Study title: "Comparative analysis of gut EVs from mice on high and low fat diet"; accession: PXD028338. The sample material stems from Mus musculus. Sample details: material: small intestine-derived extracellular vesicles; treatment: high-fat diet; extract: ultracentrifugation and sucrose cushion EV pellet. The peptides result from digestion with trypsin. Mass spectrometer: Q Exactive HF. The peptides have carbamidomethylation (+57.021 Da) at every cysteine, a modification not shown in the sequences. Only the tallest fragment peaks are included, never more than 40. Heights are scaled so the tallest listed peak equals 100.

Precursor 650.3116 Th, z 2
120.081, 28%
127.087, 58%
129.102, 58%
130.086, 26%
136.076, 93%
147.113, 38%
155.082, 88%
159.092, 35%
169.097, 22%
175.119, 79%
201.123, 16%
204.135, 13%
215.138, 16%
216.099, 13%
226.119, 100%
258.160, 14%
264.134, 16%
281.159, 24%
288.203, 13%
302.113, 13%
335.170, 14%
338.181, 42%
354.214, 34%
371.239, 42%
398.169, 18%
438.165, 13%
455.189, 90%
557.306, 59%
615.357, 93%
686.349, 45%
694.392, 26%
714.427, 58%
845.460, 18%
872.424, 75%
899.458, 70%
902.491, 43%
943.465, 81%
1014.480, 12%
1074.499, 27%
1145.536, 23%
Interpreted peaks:
127.087  a2
155.082  b2
159.092  immonium W
169.097  internal PA
175.119  y1
226.119  b3
354.214  y3-NH3
371.239  y3
557.306  y5
686.349  y6
872.424  y7
943.465  y8
1074.499  y9
1145.536  y10
Putative peptide: GPAMAWEGEPVR
Estimated probability: 0.99
Close rivals: none close
Modified residues: none
Monoisotopic mass: 1298.6078 Da
Bonds covered: 8 of 11
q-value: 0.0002
Taxon: Mus musculus
Observed mass: 1298.609 Da